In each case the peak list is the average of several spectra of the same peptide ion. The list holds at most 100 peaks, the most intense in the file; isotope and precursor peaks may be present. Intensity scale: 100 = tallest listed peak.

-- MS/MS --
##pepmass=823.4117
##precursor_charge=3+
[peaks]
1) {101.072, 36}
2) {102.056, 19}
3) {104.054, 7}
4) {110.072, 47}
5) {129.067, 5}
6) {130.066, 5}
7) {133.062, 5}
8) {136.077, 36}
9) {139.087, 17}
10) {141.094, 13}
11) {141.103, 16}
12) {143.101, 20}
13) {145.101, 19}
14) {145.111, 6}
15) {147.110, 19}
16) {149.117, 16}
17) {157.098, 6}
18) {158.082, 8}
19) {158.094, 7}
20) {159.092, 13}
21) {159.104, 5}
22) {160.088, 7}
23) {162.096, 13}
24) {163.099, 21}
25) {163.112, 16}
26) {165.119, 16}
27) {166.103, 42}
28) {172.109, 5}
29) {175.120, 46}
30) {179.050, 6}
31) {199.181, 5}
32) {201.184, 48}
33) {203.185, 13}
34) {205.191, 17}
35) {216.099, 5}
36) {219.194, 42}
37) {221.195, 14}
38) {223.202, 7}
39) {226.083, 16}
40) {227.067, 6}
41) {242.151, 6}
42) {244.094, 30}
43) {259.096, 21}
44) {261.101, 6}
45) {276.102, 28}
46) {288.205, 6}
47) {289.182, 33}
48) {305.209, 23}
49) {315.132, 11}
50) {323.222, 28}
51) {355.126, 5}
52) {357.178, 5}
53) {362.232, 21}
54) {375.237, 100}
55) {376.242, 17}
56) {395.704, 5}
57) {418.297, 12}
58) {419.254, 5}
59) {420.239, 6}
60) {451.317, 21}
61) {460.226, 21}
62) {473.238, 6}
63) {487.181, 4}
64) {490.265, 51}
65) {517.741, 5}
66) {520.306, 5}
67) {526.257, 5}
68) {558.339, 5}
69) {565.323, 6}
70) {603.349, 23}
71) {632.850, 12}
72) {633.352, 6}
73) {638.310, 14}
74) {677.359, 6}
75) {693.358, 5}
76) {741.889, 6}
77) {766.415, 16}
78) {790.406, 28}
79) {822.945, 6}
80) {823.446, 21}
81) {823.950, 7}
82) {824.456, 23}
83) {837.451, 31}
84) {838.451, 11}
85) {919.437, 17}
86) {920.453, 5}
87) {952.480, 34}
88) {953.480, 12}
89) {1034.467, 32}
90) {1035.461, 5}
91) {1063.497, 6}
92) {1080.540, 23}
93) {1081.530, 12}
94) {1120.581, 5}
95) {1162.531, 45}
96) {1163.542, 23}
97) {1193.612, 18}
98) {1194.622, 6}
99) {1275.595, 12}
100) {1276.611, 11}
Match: (itraq8)-GGEQNEDQLLQDAYLN(deam)SLR
Reliability: almost certain
Mods: an iTRAQ 8-plex tag on the N-terminus and deamidation on N16
Elemental formula: C97[13C]7H166N29[15N]O39
Theoretical neutral mass: 2467.2134 Da
Intensity explained: 45%
Protein match: O-acetyl-ADP-ribose deacetylase (ymdB, P0A8D6)
Position in protein: 88-106
Species: Escherichia coli
Peak annotations: immonium Q (101.072) | immonium E (102.056) | immonium Y (136.077) | y1-17 (158.094) | y1 (175.120) | y2 (288.205) | tag ion (305.209) | internal GEQ (315.132) | internal DQL (357.178) | b1 (362.232) | y3 (375.237) | y3 13C (376.242) | b2 (419.254) | y4-17 (473.238) | internal QNED (487.181) | y4 (490.265) | a3 (520.306) | y5 (603.349) | y6 (766.415) | b5 (790.406) | y7 (837.451) | y7 13C (838.451) | b6 (919.437) | b6 13C (920.453) | y8 (952.480) | y8 13C (953.480) | b7 (1034.467) | b7 13C (1035.461) | y9-17 (1063.497) | y9 (1080.540) | y9 13C (1081.530) | b8 (1162.531) | b8 13C (1163.542) | y10 (1193.612) | y10 13C (1194.622)

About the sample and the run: Species: Escherichia coli. Fragmented by HCD.